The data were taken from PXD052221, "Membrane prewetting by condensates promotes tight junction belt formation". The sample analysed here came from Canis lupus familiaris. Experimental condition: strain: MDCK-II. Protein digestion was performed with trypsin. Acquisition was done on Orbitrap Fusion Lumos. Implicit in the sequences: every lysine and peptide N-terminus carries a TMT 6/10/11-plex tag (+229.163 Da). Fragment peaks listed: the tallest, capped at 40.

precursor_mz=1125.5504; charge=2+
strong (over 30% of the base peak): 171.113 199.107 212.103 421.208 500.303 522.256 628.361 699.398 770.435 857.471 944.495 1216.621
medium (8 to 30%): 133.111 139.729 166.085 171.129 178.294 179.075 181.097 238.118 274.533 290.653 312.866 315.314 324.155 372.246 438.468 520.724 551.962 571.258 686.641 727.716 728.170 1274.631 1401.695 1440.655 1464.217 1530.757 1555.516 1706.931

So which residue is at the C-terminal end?
Phenylalanine, i.e. F.

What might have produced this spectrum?
AAQQAASSSGQGQQAQTPTGF - near certain, 99%

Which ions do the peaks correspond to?
166.085,y1
171.113,int TP-CO
181.097,int TP-H2O
199.107,int TP
324.155,y3
372.246,b2
421.208,y4
500.303,b3
522.256,y5
628.361,b4
699.398,b5
770.435,b6
857.471,b7
944.495,b8
1216.621,b11
1401.695,b13

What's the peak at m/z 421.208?
The ion observed at m/z 421.208 is y4. It represents the last 4 residues (PTGF), charge 1+.

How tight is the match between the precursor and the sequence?
Compared with the calculated m/z (1125.5510), the error amounts to -0.6 ppm.

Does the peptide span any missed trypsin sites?
Count: 0.

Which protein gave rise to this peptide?
Casein kinase I isoform alpha (CSNK1A1, A0A8C0SDG5), residues 333 to 353.